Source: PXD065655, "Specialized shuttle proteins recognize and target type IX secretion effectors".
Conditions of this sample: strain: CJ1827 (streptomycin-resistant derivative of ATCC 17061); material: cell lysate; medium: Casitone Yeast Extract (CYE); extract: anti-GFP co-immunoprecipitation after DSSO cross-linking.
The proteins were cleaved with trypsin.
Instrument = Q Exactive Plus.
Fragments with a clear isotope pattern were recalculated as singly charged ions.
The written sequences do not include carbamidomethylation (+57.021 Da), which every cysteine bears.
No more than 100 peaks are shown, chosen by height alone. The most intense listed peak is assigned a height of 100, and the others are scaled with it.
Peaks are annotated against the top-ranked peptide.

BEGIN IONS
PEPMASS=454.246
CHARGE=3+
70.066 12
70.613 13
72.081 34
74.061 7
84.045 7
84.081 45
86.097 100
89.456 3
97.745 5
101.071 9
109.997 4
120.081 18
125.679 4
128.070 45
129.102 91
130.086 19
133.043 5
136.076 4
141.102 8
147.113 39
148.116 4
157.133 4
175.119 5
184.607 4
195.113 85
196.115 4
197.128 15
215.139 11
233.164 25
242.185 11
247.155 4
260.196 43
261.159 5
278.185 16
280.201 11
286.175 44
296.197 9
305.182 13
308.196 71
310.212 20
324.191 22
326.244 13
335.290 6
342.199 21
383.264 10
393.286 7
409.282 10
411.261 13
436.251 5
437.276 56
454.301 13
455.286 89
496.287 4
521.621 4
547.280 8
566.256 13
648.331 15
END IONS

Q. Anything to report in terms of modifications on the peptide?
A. Yes. To report: oxidation on M3.

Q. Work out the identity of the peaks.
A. 70.066 is imm(P), 72.081 is imm(V), 74.061 is y1(2+), 84.045 is imm(Q-NH3), 84.081 is imm(K-NH3), 86.097 is imm(L/I), 101.071 is imm(Q), 129.102 is y1-H2O, 130.086 is y1-NH3, 147.113 is y1, 148.116 is y1 iso1, 195.113 is b3(2+), 242.185 is b2, 305.182 is y3, 547.280 is y5, 648.331 is y6

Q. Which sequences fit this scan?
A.
- LKM[Oxidation]PAGVTNQTGK	0.98

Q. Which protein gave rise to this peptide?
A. Alpha-N-arabinofuranosidase (SAMN05444388_11737, A0A1M5VFM2), residues 365 to 377.

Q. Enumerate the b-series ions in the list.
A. b2 and b3.